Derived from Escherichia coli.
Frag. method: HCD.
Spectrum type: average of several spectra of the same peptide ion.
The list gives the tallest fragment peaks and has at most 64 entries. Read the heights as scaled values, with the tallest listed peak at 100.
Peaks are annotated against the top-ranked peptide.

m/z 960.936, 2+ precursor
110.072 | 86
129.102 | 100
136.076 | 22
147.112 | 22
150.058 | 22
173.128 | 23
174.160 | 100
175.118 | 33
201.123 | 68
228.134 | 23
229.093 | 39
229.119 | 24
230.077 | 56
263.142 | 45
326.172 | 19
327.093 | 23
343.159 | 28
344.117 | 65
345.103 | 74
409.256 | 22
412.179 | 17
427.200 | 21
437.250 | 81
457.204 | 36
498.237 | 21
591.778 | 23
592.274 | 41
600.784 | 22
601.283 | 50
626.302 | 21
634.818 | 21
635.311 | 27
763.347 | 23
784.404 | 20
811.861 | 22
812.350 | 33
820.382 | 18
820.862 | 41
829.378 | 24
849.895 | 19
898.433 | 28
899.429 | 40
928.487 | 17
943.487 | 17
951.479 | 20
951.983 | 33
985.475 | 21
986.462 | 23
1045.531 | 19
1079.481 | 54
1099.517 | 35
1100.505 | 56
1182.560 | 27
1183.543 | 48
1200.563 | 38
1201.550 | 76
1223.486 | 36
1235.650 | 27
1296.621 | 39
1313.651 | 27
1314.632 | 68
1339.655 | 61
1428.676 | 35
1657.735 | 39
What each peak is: 150.058 y1 +M; 263.142 y2 +I; 201.123 b2 +SI; 437.250 b4 +VH; 784.404 b7 +PSY; 899.429 b8 +N[+0.9840]; 986.462 b9 +S; 1100.505 b10 +N; 1201.550 b11 +T; 601.283 b11 2+; 1314.632 b12 +L; 1428.676 b13 +N; 1183.543 b11-H2O; 592.274 b11-H2O 2+; 1296.621 b12-H2O; 763.347 b14-H2O 2+; 820.862 b15-H2O 2+; 173.128 a2; 409.256 a4; 343.159 internal-LNN[+0.9840]; 345.103 internal-NN[+0.9840]D; 110.072 imm(H); 136.076 imm(Y)
Proposed peptides: {"SIVHPSYN[+0.9840]SNTLNN[+0.9840]DIM": "tentative", "SIVHPSYNSNTLN[+0.9840]N[+0.9840]DIM": "speculative", "SIVHPSYNSN[+0.9840]TLNN[+0.9840]DIM": "speculative", "SIVHPSYN[+0.9840]SNTLN[+0.9840]NDIM": "speculative"}
The site of the modification is ambiguous.